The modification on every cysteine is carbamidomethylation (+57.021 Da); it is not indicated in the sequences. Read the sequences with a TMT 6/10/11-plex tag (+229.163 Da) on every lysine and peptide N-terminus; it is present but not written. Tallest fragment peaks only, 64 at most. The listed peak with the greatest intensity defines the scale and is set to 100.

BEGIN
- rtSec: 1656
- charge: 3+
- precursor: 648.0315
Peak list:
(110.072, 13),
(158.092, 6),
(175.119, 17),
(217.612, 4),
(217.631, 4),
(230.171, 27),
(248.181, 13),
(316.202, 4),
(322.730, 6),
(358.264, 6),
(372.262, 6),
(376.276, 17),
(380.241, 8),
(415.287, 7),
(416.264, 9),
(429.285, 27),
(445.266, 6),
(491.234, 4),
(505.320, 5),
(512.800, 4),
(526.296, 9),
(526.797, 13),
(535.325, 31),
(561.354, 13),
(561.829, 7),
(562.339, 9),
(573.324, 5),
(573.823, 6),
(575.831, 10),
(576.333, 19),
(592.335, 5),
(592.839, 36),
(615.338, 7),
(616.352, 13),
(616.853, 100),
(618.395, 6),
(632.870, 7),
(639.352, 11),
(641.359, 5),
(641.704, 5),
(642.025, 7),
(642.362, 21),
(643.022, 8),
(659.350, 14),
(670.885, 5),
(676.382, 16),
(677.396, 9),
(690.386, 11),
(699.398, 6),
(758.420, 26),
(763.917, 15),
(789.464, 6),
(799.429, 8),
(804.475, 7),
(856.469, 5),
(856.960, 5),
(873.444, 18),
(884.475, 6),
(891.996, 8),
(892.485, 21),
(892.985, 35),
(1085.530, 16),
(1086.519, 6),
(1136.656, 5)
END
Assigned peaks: 592.839 b7 2+ | 535.325 b6 2+ | 230.171 whole tag | 429.285 b4 2+ | 758.420 y8 | 873.444 y9 | 175.119 y1 | 1085.530 y11 | 763.917 b11 2+ | 659.350 y7 | 690.386 b10-H2O 2+ | 416.264 y4 | 799.429 b12 2+ | 642.025 precursor-H2O 3+ | 158.092 y1-NH3 | 372.262 b3 2+ | 699.398 b10 2+ | 322.730 b2 2+ | 670.885 b9 2+
Possible peptides:
1. GKVNPDDVGGEALGR	confident, 99%
Modifications: only the fixed ones
Calculated monoisotopic mass: 1941.0685 Da
Matched intensity: 37%
Bond coverage: 11 of 14
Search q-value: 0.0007
Measured neutral mass: 1941.073 Da
Termini: one end was not made by the enzyme

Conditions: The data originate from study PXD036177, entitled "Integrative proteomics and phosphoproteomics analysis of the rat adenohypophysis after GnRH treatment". The analysed material came from Rattus norvegicus. Recorded for this sample: material: adenohypophysis; multiplexed conditions: negative control and GnRH (gonadorelin) treated. The sample was digested using trypsin. Mass spectrometer Q Exactive HF, fragmentation HCD.